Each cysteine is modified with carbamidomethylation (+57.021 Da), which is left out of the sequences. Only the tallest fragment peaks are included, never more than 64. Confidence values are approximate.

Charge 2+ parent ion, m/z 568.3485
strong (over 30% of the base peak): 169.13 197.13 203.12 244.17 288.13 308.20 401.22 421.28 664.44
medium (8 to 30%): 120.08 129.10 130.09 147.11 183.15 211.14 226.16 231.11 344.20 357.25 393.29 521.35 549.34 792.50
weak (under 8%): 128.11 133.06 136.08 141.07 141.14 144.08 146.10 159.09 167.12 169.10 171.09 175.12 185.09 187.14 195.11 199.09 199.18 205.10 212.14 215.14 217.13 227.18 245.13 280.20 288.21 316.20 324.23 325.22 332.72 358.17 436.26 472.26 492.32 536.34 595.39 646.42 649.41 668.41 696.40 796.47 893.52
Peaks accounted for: 147.11 y1 | 244.17 y2 | 357.25 y3 | 664.44 y6 | 332.72 y6++ | 792.50 y8 | 197.13 b2 | 344.20 b3 | 401.22 b4 | 472.26 b5 | 129.10 y1-H2O | 130.09 y1-NH3 | 226.16 y2-H2O | 169.13 a2 | 316.20 a3 | 167.12 internal PP-CO | 169.10 internal AP | 183.15 internal PL-CO | 195.11 internal PP | 199.18 internal LL-CO | 205.10 internal GF | 211.14 internal PL | 227.18 internal LL | 308.20 internal PPL | 324.23 internal PLL | 421.28 internal PPLL | 120.08 F immonium
Best hit: (+26)-LGFGAPPLLPK
Match confidence: 90%
Modifications: an acetaldehyde adduct on the N-terminus; Monoisotopic mass: 1134.6801 Da; Mass error: +2.1 ppm; Bond coverage: 7 of 10; Protein: Alcohol dehydrogenase, iron-containing (TDE_1915, Q73LF0); Protein positions: 161-171; Protein's organism: Treponema denticola; Neutral mass: 1134.682 Da; Order not shown by the fragments: L1-G2, P6-L8

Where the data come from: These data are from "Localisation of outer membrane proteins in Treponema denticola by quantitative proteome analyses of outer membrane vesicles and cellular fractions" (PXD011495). The sample originates from Treponema denticola ATCC 35405. Recorded for this sample: strain: ATCC 35405. Proteins were cut into peptides with trypsin. Note that the data were acquired on Q Exactive with HCD fragmentation.